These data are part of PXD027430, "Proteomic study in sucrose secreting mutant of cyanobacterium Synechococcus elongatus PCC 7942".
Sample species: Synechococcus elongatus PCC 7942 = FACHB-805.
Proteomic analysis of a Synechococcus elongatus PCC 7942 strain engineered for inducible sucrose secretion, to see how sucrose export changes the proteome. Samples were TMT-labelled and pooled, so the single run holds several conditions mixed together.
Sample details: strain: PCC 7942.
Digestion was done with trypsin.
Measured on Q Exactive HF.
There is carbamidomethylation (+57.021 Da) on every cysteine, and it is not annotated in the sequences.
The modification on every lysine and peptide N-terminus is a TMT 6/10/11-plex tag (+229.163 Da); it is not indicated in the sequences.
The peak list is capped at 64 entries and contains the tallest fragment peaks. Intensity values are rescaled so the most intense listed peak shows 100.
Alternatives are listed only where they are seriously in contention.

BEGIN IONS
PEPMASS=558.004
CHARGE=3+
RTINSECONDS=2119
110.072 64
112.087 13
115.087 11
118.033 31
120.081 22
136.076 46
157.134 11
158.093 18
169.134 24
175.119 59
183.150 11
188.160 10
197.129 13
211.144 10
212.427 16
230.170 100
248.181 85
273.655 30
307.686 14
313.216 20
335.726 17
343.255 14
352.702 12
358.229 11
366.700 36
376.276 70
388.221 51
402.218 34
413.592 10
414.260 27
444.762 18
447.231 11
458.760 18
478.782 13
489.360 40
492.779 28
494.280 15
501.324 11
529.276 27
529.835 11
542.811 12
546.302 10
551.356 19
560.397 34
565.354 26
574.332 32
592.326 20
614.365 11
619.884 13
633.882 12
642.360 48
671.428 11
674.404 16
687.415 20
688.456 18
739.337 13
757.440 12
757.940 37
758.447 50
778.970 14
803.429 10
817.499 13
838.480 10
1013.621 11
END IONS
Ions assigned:
  376.276 y1 +K
  489.360 y2 +I
  560.397 y3 +A
  688.456 y4 +Q
  817.499 y5 +E
  1013.621 y7 +PV
  546.302 b2 +CR
  273.655 b2 2+
  492.779 b6 2+
  592.326 b8 2+ +QA
  671.428 y4-NH3
  529.276 b2-NH3
  642.360 b3-NH3
  838.480 b5-NH3
  112.087 imm(R-NH3)
  230.170 tag ion
Ranking:
1) CRIPVEQAIK (prob. 0.99)
Molecular formula: C68[13C]8H132N18[15N]2O19S | Monoisotopic mass: 1670.9907 Da | Cleavages seen: 7 of 9 | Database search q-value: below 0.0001 | Precursor neutral mass: 1670.990 Da